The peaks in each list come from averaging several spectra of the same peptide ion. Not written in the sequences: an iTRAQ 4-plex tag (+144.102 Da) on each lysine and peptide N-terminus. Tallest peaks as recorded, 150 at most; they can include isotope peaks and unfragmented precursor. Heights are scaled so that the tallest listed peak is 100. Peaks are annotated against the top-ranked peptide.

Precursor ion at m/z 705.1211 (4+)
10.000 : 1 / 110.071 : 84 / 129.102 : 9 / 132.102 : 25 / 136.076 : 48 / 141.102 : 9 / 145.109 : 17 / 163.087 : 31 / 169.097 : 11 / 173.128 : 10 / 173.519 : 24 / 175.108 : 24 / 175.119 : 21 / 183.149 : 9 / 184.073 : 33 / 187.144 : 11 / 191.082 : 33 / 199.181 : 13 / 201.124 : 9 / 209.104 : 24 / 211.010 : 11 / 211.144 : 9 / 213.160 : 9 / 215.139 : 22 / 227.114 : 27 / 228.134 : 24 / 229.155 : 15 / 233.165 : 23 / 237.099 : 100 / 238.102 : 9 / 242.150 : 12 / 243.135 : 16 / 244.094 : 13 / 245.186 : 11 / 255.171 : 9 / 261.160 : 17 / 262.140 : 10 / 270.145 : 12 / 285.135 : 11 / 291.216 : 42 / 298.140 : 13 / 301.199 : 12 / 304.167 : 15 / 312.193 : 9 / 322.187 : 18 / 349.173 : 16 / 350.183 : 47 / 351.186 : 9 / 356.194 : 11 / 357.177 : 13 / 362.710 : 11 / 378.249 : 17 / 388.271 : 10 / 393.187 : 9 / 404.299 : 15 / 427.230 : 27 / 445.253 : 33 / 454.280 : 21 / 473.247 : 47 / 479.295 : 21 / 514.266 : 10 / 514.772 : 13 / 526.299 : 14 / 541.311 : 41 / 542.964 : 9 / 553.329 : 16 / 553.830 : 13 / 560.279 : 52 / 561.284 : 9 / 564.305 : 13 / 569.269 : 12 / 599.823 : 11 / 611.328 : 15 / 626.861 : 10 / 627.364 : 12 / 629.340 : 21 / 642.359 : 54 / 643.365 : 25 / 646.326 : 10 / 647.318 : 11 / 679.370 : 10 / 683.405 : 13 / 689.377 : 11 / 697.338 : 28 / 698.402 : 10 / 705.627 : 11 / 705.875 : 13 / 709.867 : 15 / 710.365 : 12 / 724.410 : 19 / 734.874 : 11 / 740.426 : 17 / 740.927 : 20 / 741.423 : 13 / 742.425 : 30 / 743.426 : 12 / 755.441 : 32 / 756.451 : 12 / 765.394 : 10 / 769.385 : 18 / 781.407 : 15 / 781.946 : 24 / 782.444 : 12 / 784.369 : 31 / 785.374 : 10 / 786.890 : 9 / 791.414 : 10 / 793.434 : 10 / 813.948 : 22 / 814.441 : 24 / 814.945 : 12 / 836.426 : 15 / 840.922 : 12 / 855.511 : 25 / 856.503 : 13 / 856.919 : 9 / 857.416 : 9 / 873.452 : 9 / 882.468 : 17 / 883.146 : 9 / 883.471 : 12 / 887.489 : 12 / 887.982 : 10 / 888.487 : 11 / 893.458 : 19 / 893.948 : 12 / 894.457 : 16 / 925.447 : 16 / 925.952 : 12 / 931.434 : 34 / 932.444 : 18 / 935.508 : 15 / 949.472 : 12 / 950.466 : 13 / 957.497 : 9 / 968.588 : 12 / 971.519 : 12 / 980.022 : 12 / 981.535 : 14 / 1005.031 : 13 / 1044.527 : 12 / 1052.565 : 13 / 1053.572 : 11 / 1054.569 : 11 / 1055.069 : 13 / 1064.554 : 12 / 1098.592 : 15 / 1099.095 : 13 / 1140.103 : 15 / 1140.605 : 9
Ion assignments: imm H = 110.071; tag ion = 145.109; y1 = 175.119; y6++ = 349.173; b4 = 445.253; y4 = 473.247; b10++ = 553.329; b10++ isotope = 553.830; y5 = 560.279; y5 isotope = 561.284; b6-H2O = 611.328; b11++ = 626.861; b11++ isotope = 627.364; b6 = 629.340; b12++ = 683.405; y6 = 697.338; b7-H2O = 724.410; b13++ = 740.426; b13++ isotope = 740.927; b13++ 2nd isotope = 741.423; b7 = 742.425; b7 isotope = 743.426; y7 = 784.369; y7 isotope = 785.374; b14++ = 813.948; b14++ isotope = 814.441; b14++ 2nd isotope = 814.945; b8 = 855.511; b8 isotope = 856.503; y14++ = 856.919; y14++ isotope = 857.416; y15-CH4SO++ = 893.458; y15-CH4SO++ isotope = 893.948; y15-CH4SO++ 2nd isotope = 894.457; y15++ = 925.447; y15++ isotope = 925.952; y8 = 931.434; y8 isotope = 932.444; b16-NH3++ = 935.508; b9 = 968.588; y9 = 1044.527; b18-NH3++ = 1052.565
Call: AASAPSILIHFINM[Oxidation]FLFSHSPSNR
How sure: 0.99
PTMs: oxidation on M14 | Molecular formula: C126[13C]3H197N34[15N]O34S | Theoretical neutral mass: 2816.4554 Da | Intensity explained: 33% | Backbone bonds with an ion: 17 of 23

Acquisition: Taxon: Plasmodium falciparum. Fragmentation was done with HCD.